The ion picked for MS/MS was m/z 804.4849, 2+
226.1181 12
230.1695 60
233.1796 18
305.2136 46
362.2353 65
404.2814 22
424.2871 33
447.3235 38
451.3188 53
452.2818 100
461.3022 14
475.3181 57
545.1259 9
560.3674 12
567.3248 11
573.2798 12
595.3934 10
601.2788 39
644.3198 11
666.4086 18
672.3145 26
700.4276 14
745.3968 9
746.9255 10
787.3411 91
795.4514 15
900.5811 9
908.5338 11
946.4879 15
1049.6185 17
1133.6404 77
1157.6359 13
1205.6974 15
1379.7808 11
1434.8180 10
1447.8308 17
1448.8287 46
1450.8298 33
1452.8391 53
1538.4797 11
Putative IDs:
1. (tmtpro)-GIPQLESQK(tmtpro) (99%)
Formula: C59[13C]14H124N14[15N]4O21
Calculated monoisotopic mass: 1606.9540 Da
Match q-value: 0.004
Peak identities: 305.2136 = cleaved tag; 362.2353 = b1; 447.3235 = a2; 451.3188 = y1; 452.2818 = int. IPQL; 475.3181 = b2; 567.3248 = y7(2+); 666.4086 = y3; 700.4276 = b4; 795.4514 = y4; 908.5338 = y5; 1133.6404 = y7; 1157.6359 = b8

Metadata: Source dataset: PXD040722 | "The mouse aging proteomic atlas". Origin (species): Mus musculus. Sample conditions: strain: C57BL/6J; genotype: wild type; mixed in run: ages 6, 15, 24 and 30 months. Proteins were subjected to digestion with trypsin. Acquisition instrument: Orbitrap Fusion Lumos.